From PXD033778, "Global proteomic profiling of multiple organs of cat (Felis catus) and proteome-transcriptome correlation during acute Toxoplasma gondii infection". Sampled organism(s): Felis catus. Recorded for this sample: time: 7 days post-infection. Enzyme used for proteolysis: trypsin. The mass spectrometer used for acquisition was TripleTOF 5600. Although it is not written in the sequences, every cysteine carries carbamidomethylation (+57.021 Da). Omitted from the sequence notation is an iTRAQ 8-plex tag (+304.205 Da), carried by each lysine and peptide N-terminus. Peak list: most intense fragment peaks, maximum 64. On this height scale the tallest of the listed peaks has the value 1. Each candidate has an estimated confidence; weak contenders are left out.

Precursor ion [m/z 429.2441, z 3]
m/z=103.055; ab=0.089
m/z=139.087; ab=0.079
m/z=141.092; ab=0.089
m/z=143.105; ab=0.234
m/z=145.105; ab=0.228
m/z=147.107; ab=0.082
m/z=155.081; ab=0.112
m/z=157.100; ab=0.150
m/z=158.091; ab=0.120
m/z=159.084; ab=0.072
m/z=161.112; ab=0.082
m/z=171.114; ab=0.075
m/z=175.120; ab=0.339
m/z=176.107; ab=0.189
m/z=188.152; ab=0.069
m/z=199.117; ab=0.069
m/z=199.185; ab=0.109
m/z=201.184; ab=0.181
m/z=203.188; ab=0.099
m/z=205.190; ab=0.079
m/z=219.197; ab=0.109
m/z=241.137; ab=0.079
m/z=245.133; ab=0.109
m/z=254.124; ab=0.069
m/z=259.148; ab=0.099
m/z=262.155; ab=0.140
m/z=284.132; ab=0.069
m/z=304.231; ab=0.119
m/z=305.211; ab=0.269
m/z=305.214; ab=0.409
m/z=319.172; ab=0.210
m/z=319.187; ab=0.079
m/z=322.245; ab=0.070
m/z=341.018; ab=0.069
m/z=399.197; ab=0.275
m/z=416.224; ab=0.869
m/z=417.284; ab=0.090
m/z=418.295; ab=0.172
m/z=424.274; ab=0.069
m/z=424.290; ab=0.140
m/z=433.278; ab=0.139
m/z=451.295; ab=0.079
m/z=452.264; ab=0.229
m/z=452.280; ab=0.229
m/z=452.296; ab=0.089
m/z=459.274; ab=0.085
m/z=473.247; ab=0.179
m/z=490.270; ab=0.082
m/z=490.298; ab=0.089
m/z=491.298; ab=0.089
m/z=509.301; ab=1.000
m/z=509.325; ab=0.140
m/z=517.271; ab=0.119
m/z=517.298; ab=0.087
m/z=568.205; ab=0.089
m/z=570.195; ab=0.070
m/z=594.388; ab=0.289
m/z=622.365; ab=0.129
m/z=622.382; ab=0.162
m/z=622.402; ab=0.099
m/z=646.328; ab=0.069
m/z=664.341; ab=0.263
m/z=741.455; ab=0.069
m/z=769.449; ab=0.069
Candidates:
1. FGLFTPGSR (0.99)
Cleavages seen: 7 of 8
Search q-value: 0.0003
Observed mass: 1284.710 Da
Fragment ions: 155.081 -> internal PG, 158.091 -> y(1)-NH3, 171.114 -> internal GL, 175.120 -> y(1), 305.211 -> tag ion, 319.172 -> y(3), 399.197 -> y(4)-NH3, 416.224 -> y(4), 424.290 -> a(1), 452.280 -> b(1), 509.301 -> b(2), 517.271 -> y(5), 594.388 -> a(3), 622.382 -> b(3), 646.328 -> y(6)-H2O, 664.341 -> y(6), 741.455 -> a(4), 769.449 -> b(4)